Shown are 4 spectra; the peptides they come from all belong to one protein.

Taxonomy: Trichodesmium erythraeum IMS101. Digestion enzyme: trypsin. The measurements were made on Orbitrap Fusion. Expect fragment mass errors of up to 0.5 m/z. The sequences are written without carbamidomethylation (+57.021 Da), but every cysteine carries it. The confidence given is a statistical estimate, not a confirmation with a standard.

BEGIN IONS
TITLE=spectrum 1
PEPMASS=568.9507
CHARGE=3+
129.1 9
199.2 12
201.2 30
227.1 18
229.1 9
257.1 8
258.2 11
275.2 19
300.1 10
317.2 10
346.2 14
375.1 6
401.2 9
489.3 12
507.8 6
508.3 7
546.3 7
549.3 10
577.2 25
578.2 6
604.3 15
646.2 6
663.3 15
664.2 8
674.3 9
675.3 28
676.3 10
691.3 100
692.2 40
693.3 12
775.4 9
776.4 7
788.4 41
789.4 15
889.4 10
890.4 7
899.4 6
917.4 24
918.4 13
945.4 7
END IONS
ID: CRPYNPELADTIQK (0.99)
Explained peaks:
129.1  y(1)-H2O+
257.1  y(2)-H2O+
258.2  y(2)-NH3+
275.2  y(2)+
300.1  b(2)-NH3+
317.2  b(2)+
346.2  b(5)++
489.3  y(4)+
507.8  y(9)++
549.3  a(4)+
577.2  b(4)+
578.2  b(4)+ 13C
604.3  y(5)+
646.2  y(11)++
663.3  a(5)+
674.3  b(5)-NH3+
675.3  y(6)+
676.3  y(6)+ 13C
691.3  b(5)+
692.2  b(5)+ 13C
788.4  y(7)+
789.4  y(7)+ 13C
917.4  b(7)+ or y(8)+

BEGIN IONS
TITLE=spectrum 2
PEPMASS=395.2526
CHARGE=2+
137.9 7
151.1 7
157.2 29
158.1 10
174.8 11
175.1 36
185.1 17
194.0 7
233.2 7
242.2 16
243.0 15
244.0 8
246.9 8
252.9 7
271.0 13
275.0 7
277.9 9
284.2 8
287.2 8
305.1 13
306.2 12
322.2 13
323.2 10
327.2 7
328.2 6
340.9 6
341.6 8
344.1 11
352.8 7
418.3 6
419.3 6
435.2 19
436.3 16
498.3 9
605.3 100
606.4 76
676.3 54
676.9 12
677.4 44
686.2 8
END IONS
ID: LAGLLFR (0.99)
Explained peaks:
157.2  a(2)+ or y(1)-H2O+
175.1  y(1)+
185.1  b(2)+
242.2  b(3)+
305.1  y(2)-NH3+
322.2  y(2)+
327.2  a(4)+
418.3  y(3)-NH3+
435.2  y(3)+
605.3  y(5)+
676.3  y(6)+

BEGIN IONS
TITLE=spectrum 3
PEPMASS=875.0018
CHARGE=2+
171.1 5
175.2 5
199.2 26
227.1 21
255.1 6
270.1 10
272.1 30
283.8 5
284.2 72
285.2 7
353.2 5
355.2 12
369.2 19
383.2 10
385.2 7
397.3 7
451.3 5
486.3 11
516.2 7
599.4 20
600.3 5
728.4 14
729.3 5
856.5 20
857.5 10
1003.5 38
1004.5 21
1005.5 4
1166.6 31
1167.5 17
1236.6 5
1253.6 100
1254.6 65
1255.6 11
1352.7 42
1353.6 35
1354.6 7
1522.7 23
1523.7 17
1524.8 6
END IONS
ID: ILGLVSYFQELTIPR (0.99)
Explained peaks:
175.2  y(1)+
199.2  a(2)+
227.1  b(2)+
255.1  y(2)-NH3+
272.1  y(2)+
284.2  b(3)+
369.2  a(4)+
385.2  y(3)+
397.3  b(4)+
486.3  y(4)+
599.4  y(5)+
600.3  y(5)+ 13C
728.4  y(6)+
729.3  y(6)+ 13C
856.5  y(7)+
857.5  y(7)+ 13C
1003.5  y(8)+
1166.6  y(9)+
1167.5  y(9)+ 13C
1236.6  y(10)-NH3+
1253.6  y(10)+
1254.6  y(10)+ 13C
1352.7  y(11)+
1353.6  y(11)+ 13C
1522.7  y(13)+
1523.7  y(13)+ 13C

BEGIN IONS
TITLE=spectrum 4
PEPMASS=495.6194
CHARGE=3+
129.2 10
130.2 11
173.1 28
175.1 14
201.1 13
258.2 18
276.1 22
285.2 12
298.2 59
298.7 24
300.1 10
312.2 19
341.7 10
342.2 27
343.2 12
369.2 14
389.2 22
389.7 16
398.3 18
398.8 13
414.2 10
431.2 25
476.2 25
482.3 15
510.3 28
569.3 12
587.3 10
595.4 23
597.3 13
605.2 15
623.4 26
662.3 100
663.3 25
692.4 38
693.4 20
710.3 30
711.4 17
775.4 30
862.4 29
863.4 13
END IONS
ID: GKRPALSLGESLEK (0.99)
Explained peaks:
276.1  y(2)+
312.2  b(6)++
342.2  b(3)+
389.2  y(3)+
476.2  y(4)+
482.3  a(5)+
510.3  b(5)+
595.4  a(6)+
605.2  y(5)+
623.4  b(6)+
662.3  y(6)+
663.3  y(6)+ 13C
692.4  b(7)-H2O+
693.4  b(7)-H2O+ 13C
710.3  b(7)+
711.4  b(7)+ 13C
775.4  y(7)+
862.4  y(8)+
863.4  y(8)+ 13C

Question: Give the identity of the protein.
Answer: Putative sensor protein (Tery_4298, Q10WT1).

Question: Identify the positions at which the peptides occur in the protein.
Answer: CRPYNPELADTIQK (178-191), LAGLLFR (301-307), ILGLVSYFQELTIPR (384-398), GKRPALSLGESLEK (399-412).

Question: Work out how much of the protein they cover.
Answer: 50 of 463 residues covered (11%).